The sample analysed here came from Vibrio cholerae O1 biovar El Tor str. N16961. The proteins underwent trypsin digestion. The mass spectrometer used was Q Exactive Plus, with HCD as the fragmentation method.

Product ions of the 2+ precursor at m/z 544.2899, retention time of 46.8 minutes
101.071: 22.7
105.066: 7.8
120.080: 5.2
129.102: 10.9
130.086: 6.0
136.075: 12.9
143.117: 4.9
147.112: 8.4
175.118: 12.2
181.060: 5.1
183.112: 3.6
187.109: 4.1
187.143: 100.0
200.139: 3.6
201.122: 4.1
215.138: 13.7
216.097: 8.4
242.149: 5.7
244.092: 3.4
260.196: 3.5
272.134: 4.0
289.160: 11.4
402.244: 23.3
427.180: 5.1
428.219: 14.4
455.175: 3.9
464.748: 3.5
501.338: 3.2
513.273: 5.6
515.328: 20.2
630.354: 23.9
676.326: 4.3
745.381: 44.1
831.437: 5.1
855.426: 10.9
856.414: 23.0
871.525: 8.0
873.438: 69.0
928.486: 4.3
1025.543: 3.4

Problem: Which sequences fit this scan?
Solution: TLQDDIINR
ID confidence: 99%

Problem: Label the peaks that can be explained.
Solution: {"imm. Q": 101.071, "y1": 175.118, "a2": 187.143, "b2": 215.138, "int QD-CO": 216.097, "int LQ": 242.149, "int QD": 244.092, "y2-NH3": 272.134, "y2": 289.160, "y3": 402.244, "y7-H2O²⁺": 428.219, "y4": 515.328, "y5": 630.354, "y6": 745.381, "y7-H2O": 855.426, "y7-NH3": 856.414, "y7": 873.438}

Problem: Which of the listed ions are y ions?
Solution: y1, y2, y3, y4, y5, y6 and y7.

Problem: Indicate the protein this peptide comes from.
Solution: Flagellar protein FlgT (VC_2208, Q9KPZ9), residues 210 to 218.

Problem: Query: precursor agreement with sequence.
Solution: That is an error of -1.6 ppm, since the calculated m/z is 544.2907.

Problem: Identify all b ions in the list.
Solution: b2.